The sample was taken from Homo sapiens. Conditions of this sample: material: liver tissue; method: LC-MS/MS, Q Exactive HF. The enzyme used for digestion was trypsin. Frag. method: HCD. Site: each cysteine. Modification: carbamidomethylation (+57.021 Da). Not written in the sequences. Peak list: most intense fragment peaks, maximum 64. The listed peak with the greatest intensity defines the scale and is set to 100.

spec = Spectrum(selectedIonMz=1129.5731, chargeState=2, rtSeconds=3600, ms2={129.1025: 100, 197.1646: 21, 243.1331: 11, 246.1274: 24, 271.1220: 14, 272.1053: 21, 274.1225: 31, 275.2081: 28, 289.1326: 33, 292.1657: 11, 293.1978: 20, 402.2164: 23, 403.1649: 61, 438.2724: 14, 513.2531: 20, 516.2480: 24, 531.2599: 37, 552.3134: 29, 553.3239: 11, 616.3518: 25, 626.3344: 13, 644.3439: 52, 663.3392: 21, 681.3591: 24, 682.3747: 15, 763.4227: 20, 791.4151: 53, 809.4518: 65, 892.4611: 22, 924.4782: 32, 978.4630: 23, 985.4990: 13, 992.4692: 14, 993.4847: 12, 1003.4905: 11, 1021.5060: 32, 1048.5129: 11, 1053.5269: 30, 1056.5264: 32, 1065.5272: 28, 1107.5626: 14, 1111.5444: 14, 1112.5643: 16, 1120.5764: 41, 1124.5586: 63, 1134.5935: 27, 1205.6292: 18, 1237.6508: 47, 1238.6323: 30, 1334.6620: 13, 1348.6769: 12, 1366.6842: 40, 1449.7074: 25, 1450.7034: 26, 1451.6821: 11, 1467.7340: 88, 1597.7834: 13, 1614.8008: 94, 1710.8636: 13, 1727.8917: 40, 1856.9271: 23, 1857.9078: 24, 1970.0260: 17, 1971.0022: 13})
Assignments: {"275.2081": "y2", "438.2724": "y3", "552.3134": "y4", "681.3591": "y5", "809.4518": "y6", "924.4782": "y7", "1053.5269": "y8", "1124.5586": "y9", "1237.6508": "y10", "1366.6842": "y11", "1467.7340": "y12", "1614.8008": "y13", "1727.8917": "y14", "1856.9271": "y15", "1970.0260": "y16", "985.4990": "y16++", "1065.5272": "y17++", "289.1326": "b2", "402.2164": "b3", "531.2599": "b4", "644.3439": "b5", "791.4151": "b6", "892.4611": "b7", "1021.5060": "b8", "1134.5935": "b9", "1205.6292": "b10", "1334.6620": "b11", "1449.7074": "b12", "992.4692": "b16++", "1056.5264": "b17++", "129.1025": "y1-H2O", "663.3392": "y5-H2O", "1348.6769": "y11-H2O", "1450.7034": "y12-NH3", "1597.7834": "y13-NH3", "1710.8636": "y14-NH3", "271.1220": "b2-H2O", "272.1053": "b2-NH3", "513.2531": "b4-H2O", "626.3344": "b5-H2O", "1003.4905": "b8-H2O", "616.3518": "a5", "763.4227": "a6", "1120.5764": "parent-H2O++", "243.1331": "int LE", "246.1274": "int CL-CO", "274.1225": "int CL", "292.1657": "int YK", "403.1649": "int CLE", "516.2480": "int CLEL"}
Candidates, best first:
  KCLELFTELAEDKENYKK - high, 99%
PTMs: only the fixed ones
Molecular formula: C100H160N24O33S
Calculated mass: 2257.1300 Da
Precursor mass error: +0.7 ppm
Explained intensity: 87%
Bond coverage: 17 of 17
Taxon: Homo sapiens
Neutral mass: 2257.132 Da